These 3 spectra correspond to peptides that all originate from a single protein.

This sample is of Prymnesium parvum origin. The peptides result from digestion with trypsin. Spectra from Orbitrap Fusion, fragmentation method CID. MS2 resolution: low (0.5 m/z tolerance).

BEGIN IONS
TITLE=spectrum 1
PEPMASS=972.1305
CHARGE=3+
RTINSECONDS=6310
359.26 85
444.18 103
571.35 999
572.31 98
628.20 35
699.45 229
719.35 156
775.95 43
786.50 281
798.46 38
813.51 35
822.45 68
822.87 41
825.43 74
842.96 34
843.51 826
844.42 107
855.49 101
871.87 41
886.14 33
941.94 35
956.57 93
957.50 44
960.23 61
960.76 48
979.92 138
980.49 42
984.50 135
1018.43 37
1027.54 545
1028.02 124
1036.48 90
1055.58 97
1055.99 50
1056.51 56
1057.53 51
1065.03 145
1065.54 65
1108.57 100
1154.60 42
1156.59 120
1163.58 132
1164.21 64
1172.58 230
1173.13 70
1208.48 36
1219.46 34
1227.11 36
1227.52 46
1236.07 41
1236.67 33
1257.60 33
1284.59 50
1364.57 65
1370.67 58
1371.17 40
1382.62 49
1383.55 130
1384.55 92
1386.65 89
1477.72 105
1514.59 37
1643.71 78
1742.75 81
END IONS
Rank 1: SLQDPSGGLEATTEQEVDTLGSQPDALR
Probability correct: 99%
Assignments:
| m/z | ion |
|---|---|
| 359.26 | y3 |
| 571.35 | y5 |
| 699.45 | y6 |
| 786.50 | y7 |
| 843.51 | y8 |
| 956.57 | y9 |
| 1236.07 | y24^2 |
| 444.18 | b4 |
| 628.20 | b6 |
| 855.49 | b9 |
| 984.50 | b10 |
| 1055.58 | b11 |
| 1156.59 | b12 |
| 1257.60 | b13 |
| 1386.65 | b14 |
| 1643.71 | b16 |
| 822.45 | b16^2 |
| 1742.75 | b17 |
| 979.92 | b19^2 |
| 1036.48 | b20^2 |
| 1065.03 | b21^2 |
| 1108.57 | b22^2 |
| 1370.67 | b27^2 |
| 825.43 | y8-H2O |
| 1154.60 | y11-H2O |
| 1227.11 | y24-H2O^2 |
| 813.51 | b16-H2O^2 |
| 1055.99 | b21-H2O^2 |
| 1163.58 | b23-H2O^2 |
| 1027.54 | b20-H2O^2 or a11 |
| 1172.58 | y11 or b23^2 |
| 572.31 | y5 13C |
| 844.42 | y8 13C |
| 957.50 | y9 13C |

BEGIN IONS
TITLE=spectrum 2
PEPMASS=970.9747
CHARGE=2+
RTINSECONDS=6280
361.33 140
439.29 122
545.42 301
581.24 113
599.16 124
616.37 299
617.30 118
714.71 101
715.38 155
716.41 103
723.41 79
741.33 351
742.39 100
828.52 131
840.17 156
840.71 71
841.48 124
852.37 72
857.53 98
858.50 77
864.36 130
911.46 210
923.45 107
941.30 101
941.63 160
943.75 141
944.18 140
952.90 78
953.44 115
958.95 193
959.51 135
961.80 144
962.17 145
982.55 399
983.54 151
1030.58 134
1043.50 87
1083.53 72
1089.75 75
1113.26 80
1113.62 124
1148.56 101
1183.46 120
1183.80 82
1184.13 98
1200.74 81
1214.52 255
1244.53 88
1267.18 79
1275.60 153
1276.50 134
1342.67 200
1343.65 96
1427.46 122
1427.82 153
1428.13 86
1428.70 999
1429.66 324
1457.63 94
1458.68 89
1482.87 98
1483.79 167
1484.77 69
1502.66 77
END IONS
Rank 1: LLSGLDGATMAAVC(+57.02)AAYEK
Probability correct: 99%
Assignments:
| m/z | ion |
|---|---|
| 439.29 | y3 |
| 581.24 | y5 |
| 741.33 | y6 |
| 911.46 | y8 |
| 982.55 | y9 |
| 1113.62 | y10 |
| 1214.52 | y11 |
| 1342.67 | y13 |
| 1457.63 | y14 |
| 828.52 | b9 |
| 959.51 | b10 |
| 1030.58 | b11 |
| 1200.74 | b13 |
| 1502.66 | b16 |
| 723.41 | y6-H2O |
| 1083.53 | b12-H2O |
| 962.17 | p-H2O^2 |
| 742.39 | y6 13C |
| 983.54 | y9 13C |
| 1343.65 | y13 13C |
| 1458.68 | y14 13C |

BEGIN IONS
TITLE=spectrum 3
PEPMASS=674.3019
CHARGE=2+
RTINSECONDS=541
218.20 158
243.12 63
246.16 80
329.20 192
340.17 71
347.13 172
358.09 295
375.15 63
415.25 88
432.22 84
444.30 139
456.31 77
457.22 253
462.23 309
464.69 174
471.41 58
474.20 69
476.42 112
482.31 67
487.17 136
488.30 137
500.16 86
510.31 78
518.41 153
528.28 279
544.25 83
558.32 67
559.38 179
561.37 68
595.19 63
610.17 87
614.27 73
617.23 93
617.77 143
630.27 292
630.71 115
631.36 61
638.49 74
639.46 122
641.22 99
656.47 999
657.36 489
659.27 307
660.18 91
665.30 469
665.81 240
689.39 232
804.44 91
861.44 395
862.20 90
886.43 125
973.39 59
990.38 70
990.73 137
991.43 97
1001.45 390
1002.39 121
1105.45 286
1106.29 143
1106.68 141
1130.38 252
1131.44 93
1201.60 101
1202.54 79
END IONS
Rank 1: GGKDEGDQVDEAK
Probability correct: 99%
Assignments:
| m/z | ion |
|---|---|
| 218.20 | y2 |
| 347.13 | y3 |
| 462.23 | y4 |
| 561.37 | y5 |
| 689.39 | y6 |
| 804.44 | y7 |
| 861.44 | y8 |
| 990.38 | y9 |
| 1105.45 | y10 |
| 617.23 | y11^2 |
| 243.12 | b3 |
| 358.09 | b4 |
| 487.17 | b5 |
| 544.25 | b6 |
| 659.27 | b7 |
| 886.43 | b9 |
| 1001.45 | b10 |
| 1130.38 | b11 |
| 1201.60 | b12 |
| 329.20 | y3-H2O |
| 340.17 | b4-H2O |
| 641.22 | b7-H2O |
| 665.30 | p-H2O^2 |
| 660.18 | b7 13C |
| 1002.39 | b10 13C |
| 1106.29 | y10 13C |
| 1131.44 | b11 13C |
| 1202.54 | b12 13C |

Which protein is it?
Annexin (AB1Y20_001796, A0AB34KEK0).

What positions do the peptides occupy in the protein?
GGKDEGDQVDEAK (231-243), LLSGLDGATMAAVCAAYEK (343-361), SLQDPSGGLEATTEQEVDTLGSQPDALR (389-416).

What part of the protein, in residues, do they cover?
60 of 957 residues covered (6%).